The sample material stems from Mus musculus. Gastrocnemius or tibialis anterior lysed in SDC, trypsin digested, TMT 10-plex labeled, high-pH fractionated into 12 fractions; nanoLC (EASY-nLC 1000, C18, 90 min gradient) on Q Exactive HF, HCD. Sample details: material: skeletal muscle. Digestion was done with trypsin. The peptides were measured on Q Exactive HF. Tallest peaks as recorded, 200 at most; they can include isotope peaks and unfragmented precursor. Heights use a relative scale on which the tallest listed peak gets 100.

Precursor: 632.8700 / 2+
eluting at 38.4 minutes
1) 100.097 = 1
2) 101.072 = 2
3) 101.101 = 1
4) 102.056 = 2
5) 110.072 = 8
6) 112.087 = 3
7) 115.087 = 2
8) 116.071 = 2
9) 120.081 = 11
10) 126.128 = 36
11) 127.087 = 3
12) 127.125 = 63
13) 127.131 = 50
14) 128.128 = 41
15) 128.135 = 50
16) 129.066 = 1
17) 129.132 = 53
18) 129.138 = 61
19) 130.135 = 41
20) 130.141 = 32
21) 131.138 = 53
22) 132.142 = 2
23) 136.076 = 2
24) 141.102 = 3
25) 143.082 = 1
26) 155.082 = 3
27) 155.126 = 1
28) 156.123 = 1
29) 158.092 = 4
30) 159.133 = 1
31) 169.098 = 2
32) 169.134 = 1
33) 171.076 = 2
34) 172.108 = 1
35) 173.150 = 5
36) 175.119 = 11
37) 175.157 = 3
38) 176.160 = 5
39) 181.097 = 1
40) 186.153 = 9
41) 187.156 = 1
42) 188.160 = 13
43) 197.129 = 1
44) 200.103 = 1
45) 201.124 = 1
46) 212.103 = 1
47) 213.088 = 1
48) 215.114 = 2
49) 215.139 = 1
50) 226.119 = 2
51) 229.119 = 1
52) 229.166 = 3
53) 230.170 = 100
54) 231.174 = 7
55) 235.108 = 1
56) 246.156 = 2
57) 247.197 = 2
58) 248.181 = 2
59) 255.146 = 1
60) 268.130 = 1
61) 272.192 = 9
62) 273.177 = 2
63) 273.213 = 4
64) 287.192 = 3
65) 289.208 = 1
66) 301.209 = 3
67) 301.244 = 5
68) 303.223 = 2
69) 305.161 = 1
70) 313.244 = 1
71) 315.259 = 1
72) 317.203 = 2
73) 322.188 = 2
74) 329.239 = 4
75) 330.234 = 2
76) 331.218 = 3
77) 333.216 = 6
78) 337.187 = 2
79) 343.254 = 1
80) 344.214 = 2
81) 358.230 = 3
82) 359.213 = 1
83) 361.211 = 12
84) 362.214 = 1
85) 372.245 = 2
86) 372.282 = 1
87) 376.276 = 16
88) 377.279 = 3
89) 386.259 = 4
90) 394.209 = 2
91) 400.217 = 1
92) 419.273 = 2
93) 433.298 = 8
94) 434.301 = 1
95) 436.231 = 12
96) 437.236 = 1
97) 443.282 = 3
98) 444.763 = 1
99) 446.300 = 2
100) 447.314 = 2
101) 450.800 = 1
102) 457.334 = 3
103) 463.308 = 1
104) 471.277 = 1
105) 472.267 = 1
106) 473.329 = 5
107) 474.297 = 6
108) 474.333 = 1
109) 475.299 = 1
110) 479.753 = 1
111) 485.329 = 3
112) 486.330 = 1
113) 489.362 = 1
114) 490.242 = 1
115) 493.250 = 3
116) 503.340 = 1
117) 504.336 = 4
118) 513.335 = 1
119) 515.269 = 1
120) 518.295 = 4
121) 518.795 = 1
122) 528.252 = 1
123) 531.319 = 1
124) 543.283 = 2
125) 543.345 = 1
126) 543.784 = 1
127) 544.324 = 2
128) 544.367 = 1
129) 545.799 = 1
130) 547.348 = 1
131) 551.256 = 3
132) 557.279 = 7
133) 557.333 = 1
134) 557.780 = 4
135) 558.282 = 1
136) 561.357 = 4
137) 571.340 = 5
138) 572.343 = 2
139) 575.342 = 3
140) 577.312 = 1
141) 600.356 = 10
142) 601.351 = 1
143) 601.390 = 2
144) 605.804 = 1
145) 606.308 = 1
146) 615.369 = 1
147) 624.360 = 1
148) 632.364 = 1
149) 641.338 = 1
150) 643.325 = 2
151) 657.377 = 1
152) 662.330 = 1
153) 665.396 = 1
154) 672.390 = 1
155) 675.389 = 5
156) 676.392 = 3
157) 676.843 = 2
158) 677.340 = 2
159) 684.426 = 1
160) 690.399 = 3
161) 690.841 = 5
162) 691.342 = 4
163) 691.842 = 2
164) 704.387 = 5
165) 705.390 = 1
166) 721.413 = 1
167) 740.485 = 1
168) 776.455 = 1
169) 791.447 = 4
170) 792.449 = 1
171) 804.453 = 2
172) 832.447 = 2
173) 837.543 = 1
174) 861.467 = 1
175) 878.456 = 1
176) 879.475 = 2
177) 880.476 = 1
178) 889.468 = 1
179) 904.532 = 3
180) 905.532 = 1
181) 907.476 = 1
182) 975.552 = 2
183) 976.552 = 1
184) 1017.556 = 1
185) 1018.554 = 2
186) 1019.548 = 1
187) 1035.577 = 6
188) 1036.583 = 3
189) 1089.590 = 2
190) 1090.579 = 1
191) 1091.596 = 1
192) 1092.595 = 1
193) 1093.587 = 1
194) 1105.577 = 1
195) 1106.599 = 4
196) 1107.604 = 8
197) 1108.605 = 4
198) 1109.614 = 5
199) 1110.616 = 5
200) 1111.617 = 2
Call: (tmt)-MLTEQGK(tmt)
Confidence: 99%
Alternative assignments: nothing close
PTMs: a TMT 6/10/11-plex tag on the N-terminus and a TMT 6/10/11-plex tag on K7; Formula: C49[13C]8H99N11[15N]2O16S; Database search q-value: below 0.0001; Taxon: Mus musculus; Neutral mass: 1263.725 Da; Order not fixed by the main ion series: none
Explained peaks:
101.072	Q immonium
102.056	E immonium
126.128	tag reporter
127.125	tag reporter
127.131	tag reporter
128.128	tag reporter
128.135	tag reporter
129.132	tag reporter
129.138	tag reporter
130.135	tag reporter
130.141	tag reporter
131.138	tag reporter
132.142	tag reporter isotope
230.170	cleaved tag
231.174	cleaved tag isotope
333.216	a1
337.187	y4-17(2+)
361.211	b1
362.214	b1 isotope
376.276	y1
377.279	y1 isotope
433.298	y2
434.301	y2 isotope
446.300	a2
474.297	b2
475.299	b2 isotope
543.345	y3-18
547.348	a3
557.333	b3-18
561.357	y3
575.342	b3
624.360	precursor-17(2+)
672.390	y4-18
676.392	a4
690.399	y4
704.387	b4
705.390	b4 isotope
791.447	y5
792.449	y5 isotope
804.453	a5
832.447	b5
861.467	a6
889.468	b6
904.532	y6
905.532	y6 isotope